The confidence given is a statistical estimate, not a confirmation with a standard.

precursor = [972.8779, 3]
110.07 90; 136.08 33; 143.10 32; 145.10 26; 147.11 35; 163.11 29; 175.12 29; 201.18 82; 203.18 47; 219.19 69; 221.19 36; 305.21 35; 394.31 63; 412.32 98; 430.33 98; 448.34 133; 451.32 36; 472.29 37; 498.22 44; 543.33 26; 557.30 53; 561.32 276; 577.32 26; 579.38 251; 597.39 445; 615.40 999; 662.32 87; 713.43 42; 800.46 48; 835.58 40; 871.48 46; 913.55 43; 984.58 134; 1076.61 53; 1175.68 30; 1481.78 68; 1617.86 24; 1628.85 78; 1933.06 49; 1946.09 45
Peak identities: y1 at 175.12, y4 at 472.29, y5 at 543.33, y7 at 713.43, y8 at 800.46, y9 at 913.55, y10 at 1076.61, y11 at 1175.68, y18 at 1933.06, b6 at 871.48, b7 at 984.58, b12 at 1481.78, b13 at 1628.85, internal PPSTD at 498.22, Imm-H at 110.07, Imm-Y at 136.08
Proposed peptide: [iTRAQ8plex]-TAHISGLPPSTDFIVYLSGLAPSIR 90%
Chemical formula: C127[13C]7H214N33[15N]O38; Calculated monoisotopic mass: 2915.6063 Da; Mass error: +1.9 ppm; Backbone bonds with an ion: 12 of 24; Order taken from the database: T1-G6, P8-D12, G19-L20, P22-I24

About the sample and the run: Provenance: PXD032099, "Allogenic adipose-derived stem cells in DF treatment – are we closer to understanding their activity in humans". In terms of species, the sample is from Homo sapiens. Experimental condition: material: wound scraping; clinical group: neuropathic diabetic foot ulcer. Proteolysis: trypsin. MS/MS acquired on Q Exactive. Fragment m/z values are singly charged equivalents where a charge could be assigned, and as recorded otherwise.